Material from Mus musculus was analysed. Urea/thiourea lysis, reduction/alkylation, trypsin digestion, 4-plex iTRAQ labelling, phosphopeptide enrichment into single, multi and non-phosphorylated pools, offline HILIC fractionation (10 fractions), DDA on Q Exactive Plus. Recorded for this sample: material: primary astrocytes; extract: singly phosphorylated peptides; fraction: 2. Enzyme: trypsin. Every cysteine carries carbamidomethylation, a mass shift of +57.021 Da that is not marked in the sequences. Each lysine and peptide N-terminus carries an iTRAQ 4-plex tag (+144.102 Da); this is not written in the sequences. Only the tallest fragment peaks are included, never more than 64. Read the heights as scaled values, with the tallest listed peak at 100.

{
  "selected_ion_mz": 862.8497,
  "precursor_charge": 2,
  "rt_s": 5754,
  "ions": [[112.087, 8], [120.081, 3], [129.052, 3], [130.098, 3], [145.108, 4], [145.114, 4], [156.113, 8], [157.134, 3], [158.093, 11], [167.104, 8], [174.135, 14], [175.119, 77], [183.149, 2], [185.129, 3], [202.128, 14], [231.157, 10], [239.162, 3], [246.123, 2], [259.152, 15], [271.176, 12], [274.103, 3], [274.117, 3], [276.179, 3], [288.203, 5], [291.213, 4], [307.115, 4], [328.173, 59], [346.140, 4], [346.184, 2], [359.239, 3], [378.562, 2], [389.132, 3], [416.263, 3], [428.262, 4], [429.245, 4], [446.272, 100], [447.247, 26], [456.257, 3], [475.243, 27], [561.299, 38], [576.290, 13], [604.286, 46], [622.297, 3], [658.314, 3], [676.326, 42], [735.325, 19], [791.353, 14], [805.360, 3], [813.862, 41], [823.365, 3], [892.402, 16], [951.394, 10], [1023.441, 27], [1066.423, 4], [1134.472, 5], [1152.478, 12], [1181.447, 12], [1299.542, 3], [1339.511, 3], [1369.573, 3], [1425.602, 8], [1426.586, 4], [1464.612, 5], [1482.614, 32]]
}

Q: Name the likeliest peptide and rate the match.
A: GGS[Phospho]FEMTDDDSAIR
Probability: 99%
Other candidates: -

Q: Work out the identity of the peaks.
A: 112.087 = imm(R-NH3) | 120.081 = imm(F) | 145.108 = whole tag | 157.134 = internal AI-CO | 158.093 = y1-NH3+ | 174.135 = a1+ | 175.119 = y1+ | 185.129 = internal AI | 202.128 = b1+ | 231.157 = a2+ | 259.152 = b2+ | 271.176 = y2-NH3+ | 274.103 = internal DSA | 288.203 = y2+ | 328.173 = b3-H3PO4+ | 359.239 = y3+ | 389.132 = internal DDSA | 428.262 = y4-H2O+ | 429.245 = y4-NH3+ | 446.272 = y4+ | 475.243 = b4-H3PO4+ | 561.299 = y5+ | 604.286 = b5-H3PO4+ | 658.314 = y6-H2O+ | 676.326 = y6+ | 735.325 = b6-H3PO4+ | 791.353 = y7+ | 813.862 = precursor-H3PO4++ | 892.402 = y8+ | 951.394 = b8-H3PO4+ | 1023.441 = y9+ | 1066.423 = b9-H3PO4+ | 1134.472 = y10-H2O+ | 1152.478 = y10+ | 1181.447 = b10-H3PO4+ | 1299.542 = y11+ | 1339.511 = b12-H3PO4+ | 1425.602 = y13-H3PO4+

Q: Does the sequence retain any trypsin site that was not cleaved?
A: There are none.

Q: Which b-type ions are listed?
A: b1 and b2.

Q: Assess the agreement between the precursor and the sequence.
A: Error in ppm: -2.0 (calculated m/z 862.8514).

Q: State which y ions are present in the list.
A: y1, y2, y3, y4, y5, y6, y7, y8, y9, y10 and y11.